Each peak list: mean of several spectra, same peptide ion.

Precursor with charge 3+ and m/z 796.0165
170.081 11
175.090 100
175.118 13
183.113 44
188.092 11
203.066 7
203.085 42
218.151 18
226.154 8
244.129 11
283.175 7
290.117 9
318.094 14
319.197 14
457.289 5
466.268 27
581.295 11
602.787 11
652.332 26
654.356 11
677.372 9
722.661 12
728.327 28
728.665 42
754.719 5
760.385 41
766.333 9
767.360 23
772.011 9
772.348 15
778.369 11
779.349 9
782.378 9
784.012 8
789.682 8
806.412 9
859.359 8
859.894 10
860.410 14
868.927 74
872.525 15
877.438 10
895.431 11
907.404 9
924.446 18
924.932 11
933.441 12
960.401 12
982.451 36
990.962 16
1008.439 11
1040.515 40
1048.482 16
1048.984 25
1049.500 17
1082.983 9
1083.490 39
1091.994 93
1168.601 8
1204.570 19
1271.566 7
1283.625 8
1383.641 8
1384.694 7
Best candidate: AMSDDEPKQDK[+58.0055]TSQDADFTAK
How sure: 99%
PTMs: carboxymethylation on K11
Molecular formula: C97H152N26O42S
Theoretical neutral mass: 2385.0278 Da
Share of listed intensity explained: 41%
Cleavages seen: 12 of 20
From protein: Sec-independent protein translocase protein TatA (tatA, P69428)
Protein positions: 42-62
Taxon: Escherichia coli
Residues the ladder does not order: D4-K11, A20-K21
Ion assignments: y(2) 218.151, y(3) 319.197, y(4) 466.268, y(5) 581.295, y(6) 652.332, y(7) 767.360, y(8) 895.431, y(9) 982.451, y(10) 1083.490, y(18)^2 1048.984, y(19)^3 728.665, y(20)^3 772.348, b(2) 203.085, b(3) 290.117, y(15)-H2O^2 860.410, y(16)-H2O^2 924.932, b(15)-NH3^2 859.359, a(2) 175.090, SDD internal 318.094, y(18)^2 13C 1049.500

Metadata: The sample is from Escherichia coli. Precursor fragmentation: HCD.